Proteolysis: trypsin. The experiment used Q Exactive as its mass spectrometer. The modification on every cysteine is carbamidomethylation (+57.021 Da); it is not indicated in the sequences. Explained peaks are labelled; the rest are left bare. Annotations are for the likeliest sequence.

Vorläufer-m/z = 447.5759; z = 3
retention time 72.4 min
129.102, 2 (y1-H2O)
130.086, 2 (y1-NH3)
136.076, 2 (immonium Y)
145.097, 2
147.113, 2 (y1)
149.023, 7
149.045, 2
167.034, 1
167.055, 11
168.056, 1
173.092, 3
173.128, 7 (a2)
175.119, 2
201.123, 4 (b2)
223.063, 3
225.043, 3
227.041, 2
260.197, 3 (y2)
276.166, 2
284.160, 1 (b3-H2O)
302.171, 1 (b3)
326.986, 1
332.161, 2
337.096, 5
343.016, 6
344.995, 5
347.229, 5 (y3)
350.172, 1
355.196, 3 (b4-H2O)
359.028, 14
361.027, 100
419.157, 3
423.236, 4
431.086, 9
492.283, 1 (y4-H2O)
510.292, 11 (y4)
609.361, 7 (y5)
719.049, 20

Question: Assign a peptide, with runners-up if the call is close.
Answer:
#1 TVTAMDIVYSLK	very strong

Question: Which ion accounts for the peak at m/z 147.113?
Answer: m/z: 147.113 | Ion: y1 | Description: the last residue (K), charge 1+

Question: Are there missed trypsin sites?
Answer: Count: 0.